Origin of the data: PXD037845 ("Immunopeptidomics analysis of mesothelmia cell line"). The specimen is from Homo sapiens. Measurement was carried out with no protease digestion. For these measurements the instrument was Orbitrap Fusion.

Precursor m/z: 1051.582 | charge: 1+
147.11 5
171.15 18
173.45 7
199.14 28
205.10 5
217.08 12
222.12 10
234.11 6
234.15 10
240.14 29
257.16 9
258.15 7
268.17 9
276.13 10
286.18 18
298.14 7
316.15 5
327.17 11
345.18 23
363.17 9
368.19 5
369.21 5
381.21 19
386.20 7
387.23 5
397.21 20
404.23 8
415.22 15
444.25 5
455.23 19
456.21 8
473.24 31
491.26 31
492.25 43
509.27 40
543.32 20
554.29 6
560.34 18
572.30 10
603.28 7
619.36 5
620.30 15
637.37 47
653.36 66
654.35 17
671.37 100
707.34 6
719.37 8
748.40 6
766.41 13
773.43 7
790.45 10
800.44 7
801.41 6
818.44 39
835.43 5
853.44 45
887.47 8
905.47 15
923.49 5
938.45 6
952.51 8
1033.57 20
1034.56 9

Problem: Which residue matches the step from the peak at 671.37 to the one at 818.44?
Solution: The spacing comes out at 147.07. That corresponds to phenylalanine (F), residue mass 147.07.

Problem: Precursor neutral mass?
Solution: The neutral mass is 1050.575 Da, from (m/z − 1.00728) × 1.

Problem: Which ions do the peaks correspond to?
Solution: 671.37 [b6] | 653.36 [b6-H2O] | 637.37 [y5] | 853.44 [y7] | 492.25 [y4-NH3] | 509.27 [y4] | 818.44 [b7] | 491.26 [y4-H2O] | 473.24 [int(SEKQ)] | 240.14 [int(EK-H2O)] | 199.14 [b2] | 345.18 [int(SEK)] | 543.32 [b5] | 1033.57 [precursor-H2O] | 397.21 [b4-H2O] | 381.21 [y3] | 171.15 [a2] | 286.18 [b3] | 654.35 [b6-NH3] | 905.47 [b8] | 415.22 [b4] | 766.41 [y6] | 217.08 [int(SE)] | 327.17 [int(SEK-H2O)] | 234.15 [y2] | 790.45 [a7] | 276.13 [int(QF)] | 257.16 [int(KQ)] | 1034.56 [precursor-NH3] | 363.17 [int(QFS)] | 404.23 [int(KQF)] | 952.51 [y8] | 887.47 [b8-H2O] | 800.44 [b7-H2O] | 386.20 [int(EKQ)] | 258.15 [int(EK)] | 298.14 [int(VSE-H2O)] | 801.41 [b7-NH3] | 748.40 [y6-H2O] | 835.43 [y7-H2O] | 316.15 [int(VSE)] | 444.25 [int(VSEK)] | 387.23 [a4] | 368.19 [int(EKQ-H2O)] | 619.36 [y5-H2O] | 147.11 [y1]

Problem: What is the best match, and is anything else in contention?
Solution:
#1 VVSEKQFSK - 99%

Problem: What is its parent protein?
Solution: Ribosomal protein eL22-like (RPL22L1, Q6P5R6), residues 66 to 74.

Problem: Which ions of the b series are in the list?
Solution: b2, b3, b4, b5, b6, b7 and b8.

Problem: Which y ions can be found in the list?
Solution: y1, y2, y3, y4, y5, y6, y7 and y8.

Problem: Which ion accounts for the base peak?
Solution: The peak at m/z 671.37 is b6: the first 6 residues (VVSEKQ), charge 1+.